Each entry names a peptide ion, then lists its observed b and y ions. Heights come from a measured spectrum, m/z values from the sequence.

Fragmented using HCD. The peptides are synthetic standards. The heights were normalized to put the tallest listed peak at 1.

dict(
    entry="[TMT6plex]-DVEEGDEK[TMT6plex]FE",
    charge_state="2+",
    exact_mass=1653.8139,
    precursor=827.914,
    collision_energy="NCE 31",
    mzs=np.array([874.399, 781.429, 754.388, 680.853, 345.197, 702.351, 573.308, 953.478, 1310.631, 1211.563, 652.387, 444.266, 1082.520, 1003.442, 896.456, 759.372]),
    intensities=np.array([1.00, 0.99, 0.94, 0.82, 0.64, 0.45, 0.44, 0.41, 0.37, 0.32, 0.31, 0.30, 0.29, 0.27, 0.08, 0.07]),
    ann=["b_6", "y_4", "b_9^2", "b_8^2", "b_1", "b_4", "b_3", "y_6", "y_9", "y_8", "y_3", "b_2", "y_7", "b_7", "y_5", "b_5"]
)

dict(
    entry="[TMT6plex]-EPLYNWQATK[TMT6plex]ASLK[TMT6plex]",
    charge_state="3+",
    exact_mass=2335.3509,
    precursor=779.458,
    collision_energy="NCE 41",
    mzs=np.array([359.213, 376.276, 569.350, 846.456, 647.429, 576.392, 456.266, 732.413, 489.360, 588.889, 553.371, 989.580, 1176.772, 652.919, 745.958, 1105.734, 502.847, 802.980, 845.472, 884.512, 1032.535, 1160.594, 1004.687, 1304.830, 880.990, 981.048, 1231.631, 1332.679, 1490.910, 924.506, 941.054, 1604.952]),
    intensities=np.array([1.00, 0.37, 0.32, 0.26, 0.25, 0.24, 0.20, 0.18, 0.13, 0.10, 0.08, 0.08, 0.08, 0.07, 0.06, 0.06, 0.05, 0.05, 0.05, 0.05, 0.05, 0.04, 0.03, 0.03, 0.02, 0.02, 0.02, 0.02, 0.02, 0.01, 0.01, 0.01]),
    ann=["b_1", "y_1", "b_3", "b_5", "y_4", "y_3", "b_2", "b_4", "y_2", "y_7^2", "y_6^2", "y_13^2", "y_7", "y_8^2", "y_9^2", "y_6", "y_5^2", "y_10^2", "b_10^2", "y_11^2", "b_6", "b_7", "y_5", "y_8", "b_11^2", "b_13^2", "b_8", "b_9", "y_9", "b_12^2", "y_12^2", "y_10"]
)

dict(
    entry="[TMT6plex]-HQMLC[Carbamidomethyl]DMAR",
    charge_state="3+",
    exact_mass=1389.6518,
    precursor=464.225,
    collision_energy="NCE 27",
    mzs=np.array([248.147, 652.254, 313.668, 495.288, 367.229, 765.338, 626.328, 492.223, 377.197, 370.210, 507.739, 326.631, 896.379, 739.412, 175.119, 383.173, 246.156, 184.118, 450.225, 448.693]),
    intensities=np.array([1.00, 0.97, 0.60, 0.49, 0.42, 0.42, 0.34, 0.33, 0.22, 0.20, 0.12, 0.11, 0.10, 0.09, 0.07, 0.07, 0.05, 0.04, 0.04, 0.02]),
    ann=["b_2^2", "y_5", "b_3^2", "b_2", "b_1", "y_6", "b_3", "y_4", "y_3", "b_4^2", "b_6^2", "y_5^2", "y_7", "b_4", "y_1", "y_6^2", "y_2", "b_1^2", "b_5^2", "y_7^2"]
)

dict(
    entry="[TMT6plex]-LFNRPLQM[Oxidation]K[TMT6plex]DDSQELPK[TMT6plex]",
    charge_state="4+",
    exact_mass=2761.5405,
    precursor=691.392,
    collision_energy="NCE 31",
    mzs=np.array([473.328, 611.675, 764.080, 930.546, 726.386, 573.332, 237.168, 376.276, 380.737, 586.413, 683.371, 715.455, 1045.573, 807.438, 1002.048]),
    intensities=np.array([1.00, 1.00, 0.67, 0.60, 0.47, 0.27, 0.13, 0.13, 0.13, 0.13, 0.13, 0.13, 0.13, 0.07, 0.07]),
    ann=["y_2", "b_11^3", "b_15^3", "y_6", "b_14^3", "b_10^3", "y_2^2", "y_1", "b_4^2", "y_3", "b_13^3", "y_4", "y_7", "y_16^3", "y_13^2"]
)

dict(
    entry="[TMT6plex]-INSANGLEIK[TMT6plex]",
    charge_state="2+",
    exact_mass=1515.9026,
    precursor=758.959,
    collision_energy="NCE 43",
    mzs=np.array([376.276, 343.254, 489.360, 457.297, 544.329, 786.431, 618.402, 729.409, 1028.557, 615.366, 899.515, 788.508, 902.551, 1174.663, 731.486, 1060.620, 973.588, 1141.641]),
    intensities=np.array([1.00, 0.65, 0.61, 0.46, 0.36, 0.34, 0.26, 0.25, 0.25, 0.24, 0.20, 0.17, 0.11, 0.08, 0.07, 0.06, 0.05, 0.05]),
    ann=["y_1", "b_1", "y_2", "b_2", "b_3", "b_6", "y_3", "b_5", "b_8", "b_4", "b_7", "y_5", "y_6", "y_9", "y_4", "y_8", "y_7", "b_9"]
)

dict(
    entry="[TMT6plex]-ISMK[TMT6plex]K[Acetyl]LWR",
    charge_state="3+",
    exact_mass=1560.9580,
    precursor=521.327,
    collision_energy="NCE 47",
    mzs=np.array([175.119, 544.849, 459.796, 343.254, 610.363, 430.286, 601.391, 361.198, 561.327, 644.388, 694.430, 474.282, 566.847, 1219.718, 501.327]),
    intensities=np.array([1.00, 0.50, 0.40, 0.29, 0.27, 0.25, 0.16, 0.14, 0.11, 0.11, 0.11, 0.10, 0.06, 0.06, 0.04]),
    ann=["y_1", "b_5^2", "b_4^2", "b_1", "y_7^2", "b_2", "b_6^2", "y_2", "b_3", "y_4", "b_7^2", "y_3", "y_6^2", "y_7", "y_5^2"]
)

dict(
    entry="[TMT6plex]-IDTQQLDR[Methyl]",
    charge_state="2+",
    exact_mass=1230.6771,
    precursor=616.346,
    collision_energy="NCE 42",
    mzs=np.array([189.135, 458.281, 774.410, 343.254, 687.387, 559.329, 815.446, 889.437, 304.162, 1043.557, 417.246, 545.304, 673.363, 928.530]),
    intensities=np.array([1.00, 0.32, 0.17, 0.15, 0.15, 0.12, 0.10, 0.07, 0.05, 0.05, 0.03, 0.02, 0.02, 0.02]),
    ann=["y_1", "b_2", "y_6", "b_1", "b_4", "b_3", "b_5", "y_7", "y_2", "b_7", "y_3", "y_4", "y_5", "b_6"]
)

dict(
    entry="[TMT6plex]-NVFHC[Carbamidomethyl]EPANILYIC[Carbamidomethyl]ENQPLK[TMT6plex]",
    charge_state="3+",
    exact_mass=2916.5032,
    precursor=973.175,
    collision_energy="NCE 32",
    mzs=np.array([706.353, 586.413, 649.811, 762.895, 376.276, 844.427, 508.745, 1117.587, 1016.482, 592.790, 828.514, 727.409, 957.557, 1230.671, 590.350, 714.471, 557.271, 1393.735, 887.440, 489.360, 443.282, 444.223, 900.969, 1298.615, 1506.819, 1524.783, 364.208, 951.521, 1102.527, 1184.572, 1411.699, 293.710, 344.213, 1045.505, 1166.556]),
    intensities=np.array([1.00, 0.96, 0.93, 0.57, 0.27, 0.23, 0.22, 0.22, 0.21, 0.17, 0.15, 0.12, 0.11, 0.11, 0.09, 0.09, 0.08, 0.08, 0.07, 0.06, 0.04, 0.04, 0.04, 0.03, 0.03, 0.03, 0.02, 0.02, 0.02, 0.02, 0.02, 0.01, 0.01, 0.01, 0.01]),
    ann=["b_10^2", "y_3", "b_9^2", "b_11^2", "y_1", "b_12^2", "b_6^2", "y_7", "b_6", "b_8^2", "y_5", "b_4", "y_6", "y_8", "b_3", "y_4", "b_7^2", "y_9", "b_5", "y_2", "b_2", "b_5^2", "b_13^2", "b_9", "y_10", "b_11", "b_4^2", "y_14^2", "b_16^2", "b_8", "b_10", "y_3^2", "b_1", "b_15^2", "b_17^2"]
)

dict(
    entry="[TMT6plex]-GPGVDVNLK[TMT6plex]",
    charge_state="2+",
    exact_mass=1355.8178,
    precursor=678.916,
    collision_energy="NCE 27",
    mzs=np.array([702.471, 655.361, 287.192, 376.276, 535.824, 1070.641, 981.557, 817.498, 603.403, 540.334, 489.360, 754.430, 868.473]),
    intensities=np.array([1.00, 0.99, 0.41, 0.29, 0.29, 0.27, 0.25, 0.23, 0.20, 0.18, 0.17, 0.16, 0.16]),
    ann=["y_4", "b_5", "b_1", "y_1", "y_8^2", "y_8", "b_8", "y_5", "y_3", "b_4", "y_2", "b_6", "b_7"]
)

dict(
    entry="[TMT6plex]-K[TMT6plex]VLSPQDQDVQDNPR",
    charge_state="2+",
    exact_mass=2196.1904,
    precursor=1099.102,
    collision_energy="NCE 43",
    mzs=np.array([587.428, 386.215, 175.119, 272.172, 728.369, 686.497, 799.581, 971.454, 613.879, 886.613, 735.422, 501.242, 1311.592, 629.300, 843.396, 1226.751, 1469.836, 677.908, 1511.708]),
    intensities=np.array([1.00, 0.80, 0.61, 0.50, 0.47, 0.30, 0.18, 0.18, 0.14, 0.13, 0.10, 0.06, 0.06, 0.05, 0.04, 0.03, 0.03, 0.02, 0.02]),
    ann=["b_1", "y_3", "y_1", "y_2", "y_6", "b_2", "b_3", "y_8", "b_7^2", "b_4", "b_9^2", "y_4", "y_11", "y_5", "y_7", "b_7", "b_9", "b_8^2", "y_13"]
)

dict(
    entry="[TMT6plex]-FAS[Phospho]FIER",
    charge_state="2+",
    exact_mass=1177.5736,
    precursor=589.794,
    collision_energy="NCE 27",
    mzs=np.array([175.119, 564.314, 304.162, 875.427, 377.239, 417.246, 1004.469, 448.276]),
    intensities=np.array([1.00, 0.75, 0.47, 0.19, 0.18, 0.17, 0.13, 0.10]),
    ann=["y_1", "y_4", "y_2", "b_5", "b_1", "y_3", "b_6", "b_2"]
)

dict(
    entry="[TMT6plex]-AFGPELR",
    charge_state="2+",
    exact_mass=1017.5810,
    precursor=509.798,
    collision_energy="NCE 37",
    mzs=np.array([288.203, 731.393, 505.297, 175.119, 301.207, 448.276, 718.388, 571.320, 514.298, 602.350]),
    intensities=np.array([1.00, 0.95, 0.62, 0.58, 0.31, 0.22, 0.21, 0.11, 0.05, 0.03]),
    ann=["y_2", "b_5", "b_3", "y_1", "b_1", "b_2", "y_6", "y_5", "y_4", "b_4"]
)

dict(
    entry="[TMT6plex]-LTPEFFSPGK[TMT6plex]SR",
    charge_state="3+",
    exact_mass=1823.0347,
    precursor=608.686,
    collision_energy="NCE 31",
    mzs=np.array([577.830, 690.877, 670.397, 741.401, 817.466, 387.245, 444.302, 175.119, 343.254, 773.483, 825.469, 430.761, 860.515, 964.534, 1051.566, 504.295]),
    intensities=np.array([1.00, 1.00, 0.80, 0.70, 0.60, 0.40, 0.40, 0.30, 0.30, 0.30, 0.30, 0.20, 0.20, 0.20, 0.20, 0.10]),
    ann=["y_8^2", "y_10^2", "b_4", "y_11^2", "b_5", "y_5^2", "b_2", "y_1", "b_1", "y_5", "b_11^2", "y_6^2", "y_6", "b_6", "b_7", "y_7^2"]
)

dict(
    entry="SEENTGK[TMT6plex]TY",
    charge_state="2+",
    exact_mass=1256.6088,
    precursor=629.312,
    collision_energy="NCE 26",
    mzs=np.array([697.408, 798.456, 912.499, 217.082, 1041.541, 975.494, 283.129, 561.215, 346.124, 521.274, 640.387, 538.775, 460.167, 488.251, 456.753, 399.732, 182.081, 585.796]),
    intensities=np.array([1.00, 0.63, 0.55, 0.46, 0.28, 0.25, 0.24, 0.22, 0.21, 0.18, 0.18, 0.13, 0.12, 0.09, 0.07, 0.06, 0.05, 0.02]),
    ann=["y_4", "y_5", "y_6", "b_2", "y_7", "b_7", "y_2", "b_5", "b_3", "y_7^2", "y_3", "b_8^2", "b_4", "b_7^2", "y_6^2", "y_5^2", "y_1", "y_8^2"]
)